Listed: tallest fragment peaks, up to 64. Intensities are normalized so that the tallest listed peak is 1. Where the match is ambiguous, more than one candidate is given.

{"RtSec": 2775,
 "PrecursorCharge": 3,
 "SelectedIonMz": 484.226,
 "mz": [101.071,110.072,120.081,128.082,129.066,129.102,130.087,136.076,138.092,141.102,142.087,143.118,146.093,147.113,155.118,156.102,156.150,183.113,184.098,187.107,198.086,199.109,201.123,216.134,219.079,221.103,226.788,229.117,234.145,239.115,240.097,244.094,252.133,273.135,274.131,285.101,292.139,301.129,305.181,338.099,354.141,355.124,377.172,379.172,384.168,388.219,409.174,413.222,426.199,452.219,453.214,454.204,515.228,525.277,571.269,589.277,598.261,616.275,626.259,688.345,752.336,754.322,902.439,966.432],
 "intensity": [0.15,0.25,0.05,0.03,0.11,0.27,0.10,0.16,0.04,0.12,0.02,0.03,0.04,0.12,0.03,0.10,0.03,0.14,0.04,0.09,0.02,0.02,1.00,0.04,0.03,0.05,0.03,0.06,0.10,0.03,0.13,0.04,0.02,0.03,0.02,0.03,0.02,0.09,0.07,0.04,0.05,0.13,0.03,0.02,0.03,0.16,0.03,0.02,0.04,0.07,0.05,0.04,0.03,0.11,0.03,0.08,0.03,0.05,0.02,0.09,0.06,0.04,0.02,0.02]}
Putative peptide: DLQQDVYHM[+15.9949]ASK, probability 99%
Modified residues: oxidation on M9
Chemical formula: C61H95N17O22S
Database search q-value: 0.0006
Residues the ladder does not order: D1-L2
Explained peaks:
147.11 y1 +K
234.15 y2 +S
305.18 y3 +A
452.22 y4 +M[+15.9949]
589.28 y5 +H
752.34 y6 +Y
426.20 y7^2 +V
966.43 y8 +D
229.12 b2 +DL
129.10 y1-H2O
130.09 y1-NH3
216.13 y2-H2O
388.22 y4-CH4SO
525.28 y5-CH4SO
571.27 y5-H2O
688.35 y6-CH4SO
902.44 y8-CH4SO
201.12 a2
219.08 int. M[+15.9949]A
244.09 int. QD
273.14 int. YH-CO
285.10 int. HM[+15.9949]
301.13 int. YH
515.23 int. DVYH
101.07 Q immonium
110.07 H immonium
136.08 Y immonium

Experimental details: Origin (species): Drosophila melanogaster. The protease used was trypsin. Fragmentation by HCD; spectra measured on Q Exactive.